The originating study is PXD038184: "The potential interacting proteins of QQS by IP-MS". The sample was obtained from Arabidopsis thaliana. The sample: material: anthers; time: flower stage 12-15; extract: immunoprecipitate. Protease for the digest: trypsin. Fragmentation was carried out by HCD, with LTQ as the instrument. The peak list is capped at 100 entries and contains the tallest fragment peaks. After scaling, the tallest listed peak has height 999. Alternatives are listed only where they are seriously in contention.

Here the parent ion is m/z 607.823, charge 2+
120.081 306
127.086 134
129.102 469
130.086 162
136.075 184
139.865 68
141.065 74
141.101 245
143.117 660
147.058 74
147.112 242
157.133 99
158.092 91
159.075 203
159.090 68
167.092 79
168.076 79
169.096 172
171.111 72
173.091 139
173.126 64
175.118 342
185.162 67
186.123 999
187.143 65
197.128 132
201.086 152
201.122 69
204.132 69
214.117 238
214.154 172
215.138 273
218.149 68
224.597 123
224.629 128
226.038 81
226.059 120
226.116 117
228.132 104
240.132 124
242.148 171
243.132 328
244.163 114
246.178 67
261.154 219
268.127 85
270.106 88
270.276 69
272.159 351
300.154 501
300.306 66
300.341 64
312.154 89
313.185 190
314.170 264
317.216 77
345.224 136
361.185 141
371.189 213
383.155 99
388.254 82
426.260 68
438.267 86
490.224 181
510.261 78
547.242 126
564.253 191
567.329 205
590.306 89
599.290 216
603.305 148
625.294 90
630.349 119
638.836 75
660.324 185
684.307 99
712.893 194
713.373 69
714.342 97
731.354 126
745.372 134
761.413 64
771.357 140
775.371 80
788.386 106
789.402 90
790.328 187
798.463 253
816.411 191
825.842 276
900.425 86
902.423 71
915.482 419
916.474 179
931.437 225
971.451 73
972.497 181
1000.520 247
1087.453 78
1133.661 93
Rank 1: [Carbamidomethyl]-LEAIQINDNK (more likely than not); alternatively LE[Carbamidomethyl]AIQINDNK (less likely)
Positional isomers that this scan does not fully resolve.
Precursor neutral mass: 1213.631 Da
Fragment ions (best match): 129.10 y(1)-H2O, 130.09 y(1)-NH3, 143.12 a(1), 147.11 y(1), 171.11 b(1), 261.15 y(2), 272.16 a(2), 300.15 b(2), 313.19 int. AIQ, 314.17 int. EAI, 371.19 b(3), 490.22 y(4), 603.31 y(5), 714.34 y(6)-NH3, 731.35 y(6), 915.48 y(8)